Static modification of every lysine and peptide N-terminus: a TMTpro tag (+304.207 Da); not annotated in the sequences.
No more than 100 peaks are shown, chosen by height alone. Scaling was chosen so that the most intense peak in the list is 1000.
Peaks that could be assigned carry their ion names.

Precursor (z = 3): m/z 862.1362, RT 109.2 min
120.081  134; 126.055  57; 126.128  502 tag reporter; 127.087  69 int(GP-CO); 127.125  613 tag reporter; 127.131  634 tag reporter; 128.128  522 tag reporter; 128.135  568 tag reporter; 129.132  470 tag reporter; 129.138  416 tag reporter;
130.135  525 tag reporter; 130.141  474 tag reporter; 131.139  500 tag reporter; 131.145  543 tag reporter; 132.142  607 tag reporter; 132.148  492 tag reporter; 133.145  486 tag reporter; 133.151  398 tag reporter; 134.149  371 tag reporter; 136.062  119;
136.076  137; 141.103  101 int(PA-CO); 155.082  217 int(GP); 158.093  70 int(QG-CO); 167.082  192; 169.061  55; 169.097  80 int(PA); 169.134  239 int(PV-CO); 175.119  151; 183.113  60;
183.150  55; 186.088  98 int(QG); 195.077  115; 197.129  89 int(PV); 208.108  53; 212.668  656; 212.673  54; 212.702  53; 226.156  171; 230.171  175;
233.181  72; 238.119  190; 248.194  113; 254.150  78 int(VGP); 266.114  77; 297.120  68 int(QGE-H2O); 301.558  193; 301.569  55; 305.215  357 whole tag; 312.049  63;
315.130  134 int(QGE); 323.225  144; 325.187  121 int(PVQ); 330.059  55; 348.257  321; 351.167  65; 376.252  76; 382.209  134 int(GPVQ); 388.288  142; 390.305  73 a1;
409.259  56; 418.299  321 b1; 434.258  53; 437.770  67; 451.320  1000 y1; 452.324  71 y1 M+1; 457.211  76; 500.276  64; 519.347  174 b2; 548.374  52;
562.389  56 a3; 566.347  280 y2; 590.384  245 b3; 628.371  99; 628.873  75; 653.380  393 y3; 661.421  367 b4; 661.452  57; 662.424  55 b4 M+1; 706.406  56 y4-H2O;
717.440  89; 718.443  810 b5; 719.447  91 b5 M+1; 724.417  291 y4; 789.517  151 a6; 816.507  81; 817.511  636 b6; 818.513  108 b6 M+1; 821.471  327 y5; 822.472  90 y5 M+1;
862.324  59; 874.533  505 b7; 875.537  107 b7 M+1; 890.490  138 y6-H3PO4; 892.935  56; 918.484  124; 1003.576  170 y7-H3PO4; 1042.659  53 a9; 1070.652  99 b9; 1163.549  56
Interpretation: LTAAGVGPVQGEVLS(ph)PASDK (confidence 99%)
Chemical formula: C98[13C]14H189N24[15N]4O38P
Monoisotopic mass: 2583.3806 Da
Precursor mass error: +2.4 ppm
Share of listed intensity explained: 77%
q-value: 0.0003
Taxon: Mus musculus
Stretches of unproven order: P8-V9, Q10-S15

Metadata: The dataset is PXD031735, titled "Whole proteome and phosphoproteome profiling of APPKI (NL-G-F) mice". The sample analysed here came from Mus musculus. The sample: material: brain. The digesting enzyme was trypsin. Fragmentation was carried out by HCD, with Q Exactive HF as the instrument.